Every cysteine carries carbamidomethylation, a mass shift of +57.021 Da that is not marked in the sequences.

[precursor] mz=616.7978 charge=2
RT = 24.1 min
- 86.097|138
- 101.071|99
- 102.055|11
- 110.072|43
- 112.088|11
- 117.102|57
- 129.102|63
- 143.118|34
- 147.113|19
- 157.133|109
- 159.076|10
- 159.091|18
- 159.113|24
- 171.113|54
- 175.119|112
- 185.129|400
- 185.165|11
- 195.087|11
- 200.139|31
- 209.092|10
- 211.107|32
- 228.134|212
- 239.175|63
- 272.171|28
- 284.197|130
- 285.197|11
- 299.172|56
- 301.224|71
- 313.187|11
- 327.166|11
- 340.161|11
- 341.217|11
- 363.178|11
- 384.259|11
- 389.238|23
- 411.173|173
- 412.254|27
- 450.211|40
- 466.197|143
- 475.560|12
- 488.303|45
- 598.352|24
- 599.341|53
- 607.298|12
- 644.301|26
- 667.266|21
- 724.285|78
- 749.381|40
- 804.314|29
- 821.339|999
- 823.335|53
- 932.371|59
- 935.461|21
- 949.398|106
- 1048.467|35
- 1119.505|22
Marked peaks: 86.097 -> imm. L/I | 101.071 -> imm. Q | 112.088 -> imm. R-NH3 | 143.118 -> int(AV-CO) | 157.133 -> a2+ | 171.113 -> int(AV) | 175.119 -> y1+ | 185.129 -> b2+ | 200.139 -> int(VQ-CO) | 228.134 -> int(VQ) | 284.197 -> b3+ | 299.172 -> int(AVQ) | 340.161 -> int(QPGG) | 363.178 -> y3+ | 384.259 -> a4+ | 411.173 -> y8++ | 412.254 -> b4+ | 450.211 -> y4+ | 466.197 -> y9-H2O++ | 667.266 -> y6+ | 724.285 -> y7+ | 804.314 -> y8-NH3+ | 821.339 -> y8+ | 932.371 -> y9-NH3+ | 949.398 -> y9+ | 1048.467 -> y10+ | 1119.505 -> y11+
Rank 1: IAVQPGGCSGMR (confidence 0.99)
Modifications: only the fixed ones
Chemical formula: C49H85N17O16S2
Calculated monoisotopic mass: 1231.5802 Da
Error: +0.7 ppm
Share of listed intensity explained: 79%
Backbone bonds with an ion: 9 of 11
Organism: Frankia alni
Order not fixed by the main ion series: G7-C8, G10-M11

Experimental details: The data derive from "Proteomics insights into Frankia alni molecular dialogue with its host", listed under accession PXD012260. Sample from Frankia alni ACN14a. Sample conditions: strain: ACN14a. Protease used: trypsin. The mass spectrometer was Q Exactive.